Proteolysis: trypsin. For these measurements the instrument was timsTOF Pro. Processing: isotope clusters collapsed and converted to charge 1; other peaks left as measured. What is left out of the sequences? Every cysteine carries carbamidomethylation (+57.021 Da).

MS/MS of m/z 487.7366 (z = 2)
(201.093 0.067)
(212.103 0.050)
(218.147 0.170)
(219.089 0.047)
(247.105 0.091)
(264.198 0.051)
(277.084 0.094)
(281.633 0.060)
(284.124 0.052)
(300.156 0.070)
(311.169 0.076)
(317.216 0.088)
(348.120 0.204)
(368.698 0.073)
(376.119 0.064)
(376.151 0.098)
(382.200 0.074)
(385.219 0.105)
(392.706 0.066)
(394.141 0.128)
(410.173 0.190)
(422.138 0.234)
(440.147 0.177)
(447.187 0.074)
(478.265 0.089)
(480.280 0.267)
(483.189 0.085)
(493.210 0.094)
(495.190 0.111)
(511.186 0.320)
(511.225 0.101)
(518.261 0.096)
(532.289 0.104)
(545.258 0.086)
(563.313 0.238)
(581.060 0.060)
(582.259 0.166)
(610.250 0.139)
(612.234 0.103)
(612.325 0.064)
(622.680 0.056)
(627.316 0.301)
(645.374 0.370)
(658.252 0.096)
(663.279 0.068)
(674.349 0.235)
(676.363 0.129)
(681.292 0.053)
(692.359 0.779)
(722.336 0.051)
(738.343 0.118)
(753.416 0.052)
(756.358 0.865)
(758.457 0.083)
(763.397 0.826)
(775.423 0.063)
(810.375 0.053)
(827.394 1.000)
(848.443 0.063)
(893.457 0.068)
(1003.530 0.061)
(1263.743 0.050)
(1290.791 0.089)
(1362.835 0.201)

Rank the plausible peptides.
FAEM[Oxidation]YVAK (high, 99%)

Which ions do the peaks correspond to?
y_2: 218.147
y_3: 317.216
internal-AEM[Oxidation]: 348.120
internal-M[Oxidation]YV: 410.173
internal-EM[Oxidation]Y-H2O: 422.138
internal-EM[Oxidation]Y: 440.147
y_4: 480.280
b_4: 495.190
internal-AEM[Oxidation]Y: 511.186
y_5-CH4SO: 563.313
y_5: 627.316
b_5: 658.252
y_6-CH4SO: 692.359
y_6-H2O: 738.343
y_6: 756.358
y_7-CH4SO: 763.397
y_7-NH3: 810.375
y_7: 827.394

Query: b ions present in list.
b4 and b5.

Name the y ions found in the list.
y2, y3, y4, y5, y6 and y7.

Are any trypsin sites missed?
Missed sites: 0.

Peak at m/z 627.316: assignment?
m/z 627.316 is identified as y_5, representing the last 5 residues (MYVAK), charge 1+.